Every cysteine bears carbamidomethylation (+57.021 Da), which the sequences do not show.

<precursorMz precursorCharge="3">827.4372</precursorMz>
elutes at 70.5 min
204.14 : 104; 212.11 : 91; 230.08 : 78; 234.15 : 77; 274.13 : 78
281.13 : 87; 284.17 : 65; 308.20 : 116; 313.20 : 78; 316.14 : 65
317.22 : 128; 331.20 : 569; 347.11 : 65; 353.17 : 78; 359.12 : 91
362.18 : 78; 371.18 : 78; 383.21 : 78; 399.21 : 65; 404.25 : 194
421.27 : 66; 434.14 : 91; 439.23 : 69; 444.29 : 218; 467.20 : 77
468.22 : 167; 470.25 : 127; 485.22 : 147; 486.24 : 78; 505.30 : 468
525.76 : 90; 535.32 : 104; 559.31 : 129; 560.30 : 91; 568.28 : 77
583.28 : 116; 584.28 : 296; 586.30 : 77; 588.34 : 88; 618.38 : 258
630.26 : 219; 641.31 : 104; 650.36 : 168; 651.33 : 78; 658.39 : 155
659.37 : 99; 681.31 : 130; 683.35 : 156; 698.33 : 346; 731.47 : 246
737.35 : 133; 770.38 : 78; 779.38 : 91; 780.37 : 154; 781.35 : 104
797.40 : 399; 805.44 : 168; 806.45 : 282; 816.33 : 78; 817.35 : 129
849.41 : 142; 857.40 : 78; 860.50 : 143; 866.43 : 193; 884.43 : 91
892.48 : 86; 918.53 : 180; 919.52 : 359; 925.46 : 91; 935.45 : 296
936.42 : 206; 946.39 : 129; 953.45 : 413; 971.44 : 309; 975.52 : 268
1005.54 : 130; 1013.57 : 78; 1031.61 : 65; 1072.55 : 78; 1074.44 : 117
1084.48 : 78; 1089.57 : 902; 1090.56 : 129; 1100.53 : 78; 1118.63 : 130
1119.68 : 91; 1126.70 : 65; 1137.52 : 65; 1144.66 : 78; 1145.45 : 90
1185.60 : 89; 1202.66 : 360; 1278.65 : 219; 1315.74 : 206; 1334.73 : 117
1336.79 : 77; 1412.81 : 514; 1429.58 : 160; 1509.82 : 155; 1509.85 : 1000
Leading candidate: NPSWVNVSSPPLLNDELLTSLGK
Certainty: 99%
Modified residues: none
Chemical formula: C111H178N28O36
Mass error: -2.5 ppm
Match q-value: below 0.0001
Observed mass: 2479.290 Da
Residues the ladder does not order: N1-P2, S3-W4, L21-K23
Matched peaks: 212.11: b(2), 230.08: internal ND, 281.13: b(3)-18, 317.22: y(3), 359.12: internal NDE, 404.25: y(4), 467.20: b(4)-18, 485.22: b(4), 505.30: y(5), 535.32: internal PPLLN, 584.28: b(5), 618.38: y(6), 650.36: internal PPLLND, 658.39: y(12)^2, 681.31: b(6)-17, 683.35: internal PSWVNV, 698.33: b(6), 731.47: y(7), 779.38: b(7)-18, 780.37: b(7)-17, 797.40: b(7), 860.50: y(8), 866.43: b(8)-18, 884.43: b(8), 953.45: b(9)-18, 971.44: b(9), 975.52: y(9), 1072.55: y(10)-17, 1089.57: y(10), 1202.66: y(11), 1278.65: b(12), 1315.74: y(12), 1412.81: y(13), 1509.85: y(14)

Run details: Cleavage enzyme: trypsin.